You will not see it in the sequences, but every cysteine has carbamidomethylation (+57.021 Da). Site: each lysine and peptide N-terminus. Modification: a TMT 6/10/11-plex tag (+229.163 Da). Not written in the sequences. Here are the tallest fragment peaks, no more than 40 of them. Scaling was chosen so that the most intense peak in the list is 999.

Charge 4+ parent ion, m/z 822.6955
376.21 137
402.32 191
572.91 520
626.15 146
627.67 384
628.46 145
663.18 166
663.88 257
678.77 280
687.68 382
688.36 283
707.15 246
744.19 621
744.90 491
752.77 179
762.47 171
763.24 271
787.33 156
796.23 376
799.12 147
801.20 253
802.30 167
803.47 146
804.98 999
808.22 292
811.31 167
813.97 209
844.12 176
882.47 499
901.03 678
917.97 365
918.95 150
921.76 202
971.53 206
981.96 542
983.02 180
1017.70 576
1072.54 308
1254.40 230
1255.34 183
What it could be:
1) KTDILDTEIFEAQAPIEAHSEDK 99%
Mods: only the fixed ones
Molecular formula: C137[13C]12H238N31[15N]3O48
Calculated mass: 3286.7541 Da
Intensity explained: 58%
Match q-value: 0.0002
Observed mass: 3286.753 Da
Order not fixed by the main ion series: K1-T2, I4-D6, T7-E8, F10-E11, P15-A18, S20-D22
Peak labels:
376.21 137 y1
402.32 191 b3 2+
572.91 520 b6 2+
626.15 146 unassigned
627.67 384 y9 2+
628.46 145 unassigned
663.18 166 y10 2+
663.88 257 unassigned
678.77 280 unassigned
687.68 382 b8 2+
688.36 283 b2
707.15 246 y4
744.19 621 b9 2+
744.90 491 unassigned
752.77 179 unassigned
762.47 171 unassigned
763.24 271 y12 2+
787.33 156 unassigned
796.23 376 unassigned
799.12 147 unassigned
801.20 253 unassigned
802.30 167 unassigned
803.47 146 unassigned
804.98 999 unassigned
808.22 292 unassigned
811.31 167 unassigned
813.97 209 unassigned
844.12 176 y5
882.47 499 b11 2+
901.03 678 y14 2+
917.97 365 b12 2+
918.95 150 unassigned
921.76 202 unassigned
971.53 206 b22 3+
981.96 542 b13 2+
983.02 180 unassigned
1017.70 576 b14 2+
1072.54 308 y17 2+
1254.40 230 y9
1255.34 183 y9 isotope

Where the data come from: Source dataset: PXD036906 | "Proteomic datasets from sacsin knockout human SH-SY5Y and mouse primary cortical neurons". Sample origin: Mus musculus. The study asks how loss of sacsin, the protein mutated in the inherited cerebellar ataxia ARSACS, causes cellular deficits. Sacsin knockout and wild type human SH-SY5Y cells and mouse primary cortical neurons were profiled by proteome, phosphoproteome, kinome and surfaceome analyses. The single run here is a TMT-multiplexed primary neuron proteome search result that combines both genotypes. The digesting enzyme was trypsin. Fragmentation was done with CID. Fragments were measured at unit resolution, so match them within 0.5 m/z.